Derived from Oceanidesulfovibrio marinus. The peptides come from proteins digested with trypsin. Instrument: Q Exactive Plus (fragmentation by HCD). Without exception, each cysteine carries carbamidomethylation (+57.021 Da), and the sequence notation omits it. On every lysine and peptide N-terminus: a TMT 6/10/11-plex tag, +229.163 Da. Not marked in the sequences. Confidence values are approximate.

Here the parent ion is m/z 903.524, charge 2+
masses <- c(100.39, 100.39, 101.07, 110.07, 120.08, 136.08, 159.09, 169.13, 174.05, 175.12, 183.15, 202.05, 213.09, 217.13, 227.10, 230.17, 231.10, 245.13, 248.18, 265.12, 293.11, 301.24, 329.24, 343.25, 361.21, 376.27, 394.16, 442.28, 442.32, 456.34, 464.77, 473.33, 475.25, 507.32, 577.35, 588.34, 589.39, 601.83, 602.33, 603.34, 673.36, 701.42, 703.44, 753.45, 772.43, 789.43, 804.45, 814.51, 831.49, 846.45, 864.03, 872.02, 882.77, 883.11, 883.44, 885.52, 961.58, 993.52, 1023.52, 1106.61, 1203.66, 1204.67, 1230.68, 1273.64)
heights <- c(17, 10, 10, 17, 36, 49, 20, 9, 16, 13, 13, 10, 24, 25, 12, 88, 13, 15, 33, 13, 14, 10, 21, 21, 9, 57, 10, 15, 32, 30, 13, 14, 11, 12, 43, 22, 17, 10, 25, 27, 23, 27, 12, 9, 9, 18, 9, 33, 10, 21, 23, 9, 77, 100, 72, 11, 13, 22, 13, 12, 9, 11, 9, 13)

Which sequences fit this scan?
MNILIFGPNGSGK
Chance of being right: 0.99

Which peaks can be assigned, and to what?
y1: 376.27
y4: 577.35
b1: 361.21
b2: 475.25
b3: 588.34
b4: 701.42
b5: 814.51
b6: 961.58
immonium F: 120.08
intact tag: 230.17

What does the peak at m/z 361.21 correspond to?
Ion b1 is the peak at m/z 361.21: the first residue (M), charge 1+.